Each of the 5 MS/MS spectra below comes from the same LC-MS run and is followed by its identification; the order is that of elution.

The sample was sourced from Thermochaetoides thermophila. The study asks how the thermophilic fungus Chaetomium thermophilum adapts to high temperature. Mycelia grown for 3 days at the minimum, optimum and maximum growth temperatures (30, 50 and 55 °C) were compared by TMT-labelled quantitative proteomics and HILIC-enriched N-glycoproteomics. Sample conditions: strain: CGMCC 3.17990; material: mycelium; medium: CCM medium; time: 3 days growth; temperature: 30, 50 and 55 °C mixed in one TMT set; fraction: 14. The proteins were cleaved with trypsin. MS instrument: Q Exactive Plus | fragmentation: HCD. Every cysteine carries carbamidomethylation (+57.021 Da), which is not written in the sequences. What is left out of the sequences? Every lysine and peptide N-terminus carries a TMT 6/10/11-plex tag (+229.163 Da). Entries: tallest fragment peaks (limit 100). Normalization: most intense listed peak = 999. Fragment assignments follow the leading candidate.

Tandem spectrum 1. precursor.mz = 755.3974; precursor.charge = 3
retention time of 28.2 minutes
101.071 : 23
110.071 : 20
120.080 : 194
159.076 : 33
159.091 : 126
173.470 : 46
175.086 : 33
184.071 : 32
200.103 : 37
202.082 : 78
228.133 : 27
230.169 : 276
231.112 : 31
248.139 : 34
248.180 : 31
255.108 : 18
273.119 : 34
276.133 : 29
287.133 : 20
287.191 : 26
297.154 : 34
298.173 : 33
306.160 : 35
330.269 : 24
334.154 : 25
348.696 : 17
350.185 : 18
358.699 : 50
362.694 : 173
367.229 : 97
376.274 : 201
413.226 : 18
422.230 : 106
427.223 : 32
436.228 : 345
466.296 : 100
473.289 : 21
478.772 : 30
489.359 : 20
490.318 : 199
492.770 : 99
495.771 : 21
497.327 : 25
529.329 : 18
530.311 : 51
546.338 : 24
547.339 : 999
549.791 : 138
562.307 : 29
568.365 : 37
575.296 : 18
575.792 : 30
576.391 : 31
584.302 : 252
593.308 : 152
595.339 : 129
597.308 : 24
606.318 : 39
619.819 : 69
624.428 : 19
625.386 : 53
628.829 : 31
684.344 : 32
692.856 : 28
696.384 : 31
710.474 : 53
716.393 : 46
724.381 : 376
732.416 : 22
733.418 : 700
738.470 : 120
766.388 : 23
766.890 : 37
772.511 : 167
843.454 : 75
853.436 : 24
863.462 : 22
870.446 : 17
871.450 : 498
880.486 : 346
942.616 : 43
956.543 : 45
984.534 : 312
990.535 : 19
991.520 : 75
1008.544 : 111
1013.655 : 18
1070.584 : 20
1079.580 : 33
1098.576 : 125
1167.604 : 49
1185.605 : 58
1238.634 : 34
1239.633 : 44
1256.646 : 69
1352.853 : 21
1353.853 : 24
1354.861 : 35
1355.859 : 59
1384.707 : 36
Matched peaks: imm Q = 101.071, imm H = 110.071, imm F = 120.080, internal SA = 159.076, imm W = 159.091, internal NS-18 = 184.071, internal AQ = 200.103, internal NS = 202.082, internal LN = 228.133, intact tag = 230.169, internal QF-28 = 248.139, internal NSA-18 = 255.108, internal NSA = 273.119, internal QF = 276.133, internal SAQ = 287.133, b(3)^2 = 298.173, internal FW-28 = 306.160, internal FW = 334.154, y(4)-17^2 = 358.699, b(4)^2 = 362.694, b(1) = 367.229, y(1) = 376.274, b(5)-18^2 = 427.223, b(5)^2 = 436.228, b(2) = 466.296, y(2)-17 = 473.289, y(2) = 490.318, b(6)^2 = 492.770, y(3)-18 = 529.329, y(3)-17 = 530.311, y(3) = 547.339, b(7)^2 = 549.791, y(8)-17^2 = 575.296, b(8)-18^2 = 584.302, b(8)^2 = 593.308, b(3) = 595.339, b(9)-18^2 = 619.819, b(9)^2 = 628.829, b(10)-17^2 = 684.344, b(10)^2 = 692.856, a(4) = 696.384, y(4)-17 = 716.393, b(4) = 724.381, y(4) = 733.418, b(11)^2 = 766.388, b(11)^2 isotope = 766.890, a(5) = 843.454, b(5)-18 = 853.436, y(5)-17 = 863.462, b(5) = 871.450, y(5) = 880.486, a(6) = 956.543, b(6) = 984.534, y(6)-17 = 991.520, y(6) = 1008.544, a(7) = 1070.584, y(7) = 1079.580, b(7) = 1098.576, b(8)-18 = 1167.604, b(8) = 1185.605, b(9)-18 = 1238.634, b(9)-18 isotope = 1239.633, b(9) = 1256.646, b(10) = 1384.707
Putative IDs:
1. HVEEFLNSAQFWGNK	99%
Explained intensity: 85% | Cleavages seen: 14 of 14 | Species: Chaetomium thermophilum | Measured neutral mass: 2263.170 Da
Likely interfering peptide: GPLAGIPVSLK (2+), giving y(2) = 489.359, b(3) = 497.327, b(4) = 568.365, y(3) = 576.391, b(5) = 625.386, b(6) = 738.470, y(5) = 772.511, y(7) = 942.616, y(8) = 1013.655

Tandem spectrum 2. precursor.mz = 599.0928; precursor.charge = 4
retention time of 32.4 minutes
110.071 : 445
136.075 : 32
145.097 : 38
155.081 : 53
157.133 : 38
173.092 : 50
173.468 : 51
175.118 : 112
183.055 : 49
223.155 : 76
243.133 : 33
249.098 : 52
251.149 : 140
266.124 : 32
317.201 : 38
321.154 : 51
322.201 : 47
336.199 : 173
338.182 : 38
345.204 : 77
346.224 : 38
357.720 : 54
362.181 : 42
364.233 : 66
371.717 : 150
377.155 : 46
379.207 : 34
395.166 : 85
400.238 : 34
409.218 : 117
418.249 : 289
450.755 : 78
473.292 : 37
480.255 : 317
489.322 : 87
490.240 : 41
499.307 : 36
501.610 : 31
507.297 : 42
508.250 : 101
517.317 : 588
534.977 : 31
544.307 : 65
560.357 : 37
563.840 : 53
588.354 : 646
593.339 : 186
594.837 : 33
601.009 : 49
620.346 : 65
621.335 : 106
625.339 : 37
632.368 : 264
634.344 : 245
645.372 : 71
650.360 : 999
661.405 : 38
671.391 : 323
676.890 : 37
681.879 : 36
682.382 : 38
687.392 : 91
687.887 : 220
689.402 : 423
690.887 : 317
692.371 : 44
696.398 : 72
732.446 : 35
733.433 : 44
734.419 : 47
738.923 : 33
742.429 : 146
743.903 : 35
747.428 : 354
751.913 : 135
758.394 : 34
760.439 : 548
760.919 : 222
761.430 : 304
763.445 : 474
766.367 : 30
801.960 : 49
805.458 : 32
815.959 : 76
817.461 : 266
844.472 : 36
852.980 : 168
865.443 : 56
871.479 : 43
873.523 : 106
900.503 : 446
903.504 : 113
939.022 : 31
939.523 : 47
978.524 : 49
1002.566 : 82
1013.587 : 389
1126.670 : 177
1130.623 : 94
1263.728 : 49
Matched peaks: imm H = 110.071, imm Y = 136.075, internal AT-28 = 145.097, internal AT-18 = 155.081, internal AT = 173.092, y(1) = 175.118, internal HL-28 = 223.155, internal LE = 243.133, internal HL = 251.149, internal QH = 266.124, b(1) = 317.201, y(2)-17 = 321.154, y(2) = 338.182, internal HLL = 364.233, internal EQH-18 = 377.155, internal QHL = 379.207, internal EQH = 395.166, b(2)-18 = 400.238, y(3) = 409.218, b(2) = 418.249, y(8)^2 = 450.755, y(4) = 480.255, a(3) = 489.322, b(3)-18 = 499.307, y(9)^2 = 507.297, internal LEQH = 508.250, b(3) = 517.317, b(13)^3 = 544.307, a(4) = 560.357, y(10)^2 = 563.840, b(4) = 588.354, y(5) = 593.339, parent-17^4 = 594.837, b(15)^3 = 601.009, b(10)-18^2 = 625.339, y(11)^2 = 632.368, b(10)^2 = 634.344, y(6) = 650.360, a(5) = 661.405, b(5)-18 = 671.391, b(11)-18^2 = 681.879, b(11)-18^2 isotope = 682.382, y(12)-17^2 = 687.887, b(5) = 689.402, b(11)^2 = 690.887, y(12)^2 = 696.398, a(6) = 732.446, b(6)-18 = 742.429, b(12)^2 = 747.428, y(13)-18^2 = 751.913, b(6) = 760.439, y(13)^2 = 760.919, y(7) = 763.445, b(13)^2 = 815.959, y(14)^2 = 817.461, y(15)-17^2 = 844.472, y(15)^2 = 852.980, b(7) = 873.523, y(8) = 900.503, y(16)^2 = 903.504, y(17)^2 = 939.022, y(17)^2 isotope = 939.523, b(8) = 1002.566, y(9) = 1013.587, y(10) = 1126.670, b(9) = 1130.623, y(11) = 1263.728
Putative IDs:
1. STVATALEQHLLHLGLAAYR	99%
Explained intensity: 84% | Cleavages seen: 19 of 19 | Species: Chaetomium thermophilum | Measured neutral mass: 2392.342 Da

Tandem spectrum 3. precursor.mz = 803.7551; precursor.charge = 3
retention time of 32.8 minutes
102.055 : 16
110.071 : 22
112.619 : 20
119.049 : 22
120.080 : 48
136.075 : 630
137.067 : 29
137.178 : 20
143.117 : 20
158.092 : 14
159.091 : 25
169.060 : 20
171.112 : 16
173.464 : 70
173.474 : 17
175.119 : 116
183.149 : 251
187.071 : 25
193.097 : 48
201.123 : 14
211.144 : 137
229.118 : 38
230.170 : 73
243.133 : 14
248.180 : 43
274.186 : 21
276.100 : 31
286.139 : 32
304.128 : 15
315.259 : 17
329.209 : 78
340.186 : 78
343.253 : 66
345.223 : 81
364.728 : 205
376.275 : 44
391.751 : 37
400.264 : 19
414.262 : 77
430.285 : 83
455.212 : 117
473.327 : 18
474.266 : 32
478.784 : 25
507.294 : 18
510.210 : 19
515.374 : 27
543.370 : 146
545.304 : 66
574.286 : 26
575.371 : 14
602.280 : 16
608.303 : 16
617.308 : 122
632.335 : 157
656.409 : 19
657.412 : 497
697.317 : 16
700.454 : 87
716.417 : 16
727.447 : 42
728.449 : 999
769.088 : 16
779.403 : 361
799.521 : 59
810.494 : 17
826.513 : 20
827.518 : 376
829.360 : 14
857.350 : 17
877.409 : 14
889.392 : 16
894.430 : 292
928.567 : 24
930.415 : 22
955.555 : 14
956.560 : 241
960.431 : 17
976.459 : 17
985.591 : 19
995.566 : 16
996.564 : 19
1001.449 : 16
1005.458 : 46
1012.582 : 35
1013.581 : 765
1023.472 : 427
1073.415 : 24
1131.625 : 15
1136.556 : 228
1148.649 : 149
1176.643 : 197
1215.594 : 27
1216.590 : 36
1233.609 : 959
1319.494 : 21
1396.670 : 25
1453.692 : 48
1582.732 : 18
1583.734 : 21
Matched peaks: imm E = 102.055, imm F = 120.080, imm Y = 136.075, internal AV-28 = 143.117, y(1)-17 = 158.092, internal EG-18 = 169.060, internal AV = 171.112, y(1) = 175.119, internal PL-28 = 183.149, internal EG = 187.071, internal SI = 201.123, internal PL = 211.144, internal VE = 229.118, intact tag = 230.170, internal LE = 243.133, y(2) = 274.186, internal VEG = 286.139, a(1) = 315.259, internal PLE = 340.186, b(1) = 343.253, y(3) = 345.223, b(2) = 430.285, internal PLED = 455.212, y(4) = 474.266, a(3) = 515.374, b(3) = 543.370, y(5) = 545.304, internal PLEDF = 602.280, y(11)-18^2 = 608.303, y(11)^2 = 617.308, y(6) = 632.335, b(4) = 657.412, a(5) = 700.454, b(5) = 728.449, y(7) = 779.403, a(6) = 799.521, b(6)-17 = 810.494, b(6) = 827.518, y(8)-17 = 877.409, y(8) = 894.430, a(7) = 928.567, b(7) = 956.560, a(8) = 985.591, b(8)-18 = 995.566, b(8)-18 isotope = 996.564, y(9)-18 = 1005.458, b(8) = 1013.581, y(9) = 1023.472, y(10) = 1136.556, a(9) = 1148.649, b(9) = 1176.643, y(11)-18 = 1215.594, y(11)-17 = 1216.590, y(11) = 1233.609, y(12) = 1396.670, y(13) = 1453.692, y(14) = 1582.732, y(14) isotope = 1583.734
Putative IDs:
1. LSINAVEGYPLEDFSAEAVR	99%
Explained intensity: 87% | Cleavages seen: 19 of 19 | Species: Chaetomium thermophilum | Measured neutral mass: 2408.243 Da

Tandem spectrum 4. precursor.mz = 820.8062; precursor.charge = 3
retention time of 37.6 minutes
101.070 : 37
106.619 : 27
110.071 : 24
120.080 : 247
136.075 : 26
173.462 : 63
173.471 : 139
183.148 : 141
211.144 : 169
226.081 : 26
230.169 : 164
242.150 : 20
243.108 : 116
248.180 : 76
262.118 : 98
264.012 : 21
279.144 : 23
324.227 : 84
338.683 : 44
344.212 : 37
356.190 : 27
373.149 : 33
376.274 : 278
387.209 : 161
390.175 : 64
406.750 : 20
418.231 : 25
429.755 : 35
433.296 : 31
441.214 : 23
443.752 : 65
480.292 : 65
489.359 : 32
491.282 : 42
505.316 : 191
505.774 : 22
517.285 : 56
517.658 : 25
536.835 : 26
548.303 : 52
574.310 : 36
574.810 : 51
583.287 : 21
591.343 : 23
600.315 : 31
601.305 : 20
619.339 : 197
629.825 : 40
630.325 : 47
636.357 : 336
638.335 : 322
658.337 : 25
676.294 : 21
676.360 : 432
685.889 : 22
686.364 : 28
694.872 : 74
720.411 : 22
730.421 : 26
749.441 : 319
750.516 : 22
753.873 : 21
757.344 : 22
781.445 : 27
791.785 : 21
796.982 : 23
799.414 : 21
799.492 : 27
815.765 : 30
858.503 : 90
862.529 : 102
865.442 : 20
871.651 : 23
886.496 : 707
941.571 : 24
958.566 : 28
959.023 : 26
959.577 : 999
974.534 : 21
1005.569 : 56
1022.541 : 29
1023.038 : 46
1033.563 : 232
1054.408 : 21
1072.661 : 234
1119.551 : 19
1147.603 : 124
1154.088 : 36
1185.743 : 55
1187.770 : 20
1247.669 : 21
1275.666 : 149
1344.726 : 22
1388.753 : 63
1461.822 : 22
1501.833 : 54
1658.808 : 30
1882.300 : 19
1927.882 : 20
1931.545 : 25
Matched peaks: imm Q = 101.070, imm F = 120.080, internal PL-28 = 183.148, internal PL = 211.144, intact tag = 230.169, internal QI = 242.150, internal NQ = 243.108, internal FN = 262.118, internal ILP = 324.227, b(1) = 344.212, internal NQI = 356.190, y(1) = 376.274, internal FNQ = 390.175, y(6)^2 = 480.292, b(2) = 491.282, y(2) = 505.316, y(7)^2 = 536.835, b(3) = 548.303, a(4) = 591.343, internal PLFNQ = 600.315, b(4) = 619.339, y(3) = 636.357, b(5) = 676.360, y(4) = 749.441, a(7) = 858.503, y(5) = 862.529, b(7) = 886.496, y(6)-18 = 941.571, y(6) = 959.577, a(8) = 1005.569, b(8) = 1033.563, y(7) = 1072.661, b(9) = 1147.603, y(8) = 1185.743, a(10) = 1247.669, b(10) = 1275.666, b(11) = 1388.753, b(12) = 1501.833
Putative IDs:
1. NFGAGPLFNQILPLLMEK	99%
Explained intensity: 72% | Cleavages seen: 16 of 17 | Species: Chaetomium thermophilum | Measured neutral mass: 2459.397 Da

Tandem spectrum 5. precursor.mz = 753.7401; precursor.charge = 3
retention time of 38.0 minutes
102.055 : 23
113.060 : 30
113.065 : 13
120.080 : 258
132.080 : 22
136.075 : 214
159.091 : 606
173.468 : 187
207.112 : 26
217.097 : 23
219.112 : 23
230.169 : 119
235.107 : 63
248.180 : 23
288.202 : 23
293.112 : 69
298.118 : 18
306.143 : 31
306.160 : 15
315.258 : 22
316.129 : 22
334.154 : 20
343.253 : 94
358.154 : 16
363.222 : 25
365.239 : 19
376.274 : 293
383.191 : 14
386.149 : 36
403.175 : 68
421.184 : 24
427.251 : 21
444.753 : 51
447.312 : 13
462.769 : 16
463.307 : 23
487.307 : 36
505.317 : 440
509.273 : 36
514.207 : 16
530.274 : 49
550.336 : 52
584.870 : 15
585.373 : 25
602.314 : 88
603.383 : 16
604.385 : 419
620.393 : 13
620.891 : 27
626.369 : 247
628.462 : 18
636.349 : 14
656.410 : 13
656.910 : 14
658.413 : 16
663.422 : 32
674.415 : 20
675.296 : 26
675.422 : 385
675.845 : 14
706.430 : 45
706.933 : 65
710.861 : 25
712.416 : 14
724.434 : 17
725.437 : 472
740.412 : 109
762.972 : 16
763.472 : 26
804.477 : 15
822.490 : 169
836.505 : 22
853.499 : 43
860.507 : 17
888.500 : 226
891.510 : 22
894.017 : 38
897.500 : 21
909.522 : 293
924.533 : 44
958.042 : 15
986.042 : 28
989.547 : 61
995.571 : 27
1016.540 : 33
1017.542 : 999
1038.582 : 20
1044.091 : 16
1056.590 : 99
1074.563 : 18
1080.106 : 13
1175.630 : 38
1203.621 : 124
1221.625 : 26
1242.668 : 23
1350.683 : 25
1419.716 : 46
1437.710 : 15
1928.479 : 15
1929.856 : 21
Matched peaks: imm E = 102.055, imm F = 120.080, imm Y = 136.075, imm W = 159.091, internal FS-28 = 207.112, internal FS-18 = 217.097, internal FA = 219.112, intact tag = 230.169, internal FS = 235.107, internal YE = 293.112, internal EW-18 = 298.118, internal SFA = 306.143, internal WF-28 = 306.160, a(1) = 315.258, internal EW = 316.129, internal WF = 334.154, b(1) = 343.253, y(1) = 376.274, internal PADV = 383.191, internal WFS-18 = 403.175, internal WFS = 421.184, y(2)-18 = 487.307, y(2) = 505.317, y(3) = 604.385, b(4) = 626.369, internal PADVYE = 675.296, y(4) = 675.422, b(5) = 725.437, y(5)-18 = 804.477, y(5) = 822.490, a(6) = 860.507, b(6) = 888.500, y(6)-18 = 891.510, y(6) = 909.522, a(7) = 989.547, b(7) = 1017.542, y(7)-18 = 1038.582, y(7) = 1056.590, a(8) = 1175.630, b(8) = 1203.621, y(8) = 1242.668, b(9) = 1350.683, b(10)-18 = 1419.716, b(10) = 1437.710
Putative IDs:
1. LPADVYEWFSFAVEK	99%
Explained intensity: 79% | Cleavages seen: 12 of 14 | Species: Chaetomium thermophilum | Measured neutral mass: 2258.198 Da